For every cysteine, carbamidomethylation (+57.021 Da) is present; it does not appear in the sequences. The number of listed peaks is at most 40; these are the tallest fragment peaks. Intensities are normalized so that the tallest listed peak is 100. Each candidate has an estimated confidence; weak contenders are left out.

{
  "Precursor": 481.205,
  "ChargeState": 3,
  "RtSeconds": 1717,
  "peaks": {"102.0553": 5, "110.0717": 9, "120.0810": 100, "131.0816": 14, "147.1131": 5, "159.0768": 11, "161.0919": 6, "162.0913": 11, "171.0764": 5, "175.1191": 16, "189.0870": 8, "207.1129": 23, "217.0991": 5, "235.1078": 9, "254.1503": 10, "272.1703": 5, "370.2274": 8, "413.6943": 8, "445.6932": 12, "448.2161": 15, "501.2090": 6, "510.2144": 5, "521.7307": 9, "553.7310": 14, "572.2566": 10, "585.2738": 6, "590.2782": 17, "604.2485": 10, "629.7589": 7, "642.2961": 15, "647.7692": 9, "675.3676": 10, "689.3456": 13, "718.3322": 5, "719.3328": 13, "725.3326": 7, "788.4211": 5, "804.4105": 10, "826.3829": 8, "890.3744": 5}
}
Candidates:
1. FSTSETM(+15.99)GHSADR (near certain, 99%)
PTMs: oxidation on M7
Monoisotopic mass: 1440.5940 Da
Bond coverage: 9 of 12
Protein match: Trifunctional enzyme subunit beta, mitochondrial (HADHB, P55084)
Protein positions: 217-229
Measured neutral mass: 1440.593 Da
Ion assignments: 102.0553 [Imm-E]; 110.0717 [Imm-H]; 120.0810 [Imm-F]; 131.0816 [internal-SA-28]; 159.0768 [internal-SA]; 161.0919 [internal-ST-28]; 171.0764 [internal-ST-18]; 175.1191 [y(1)]; 189.0870 [internal-ST]; 207.1129 [a(2)]; 217.0991 [b(2)-18]; 235.1078 [b(2)]; 413.6943 [y(8)-64^2]; 445.6932 [y(8)^2]; 448.2161 [y(4)]; 501.2090 [y(9)-18^2]; 510.2144 [y(9)^2]; 521.7307 [y(10)-64^2]; 553.7310 [y(10)^2]; 572.2566 [y(11)-64^2]; 585.2738 [y(5)]; 604.2485 [y(11)^2]; 642.2961 [y(6)]; 647.7692 [y(12)^2]; 725.3326 [y(7)-64]; 826.3829 [y(8)-64]; 890.3744 [y(8)]

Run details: Species: Homo sapiens. Conditions of this sample: method: Q Exactive, LC-MS/MS. Fragmentation by HCD.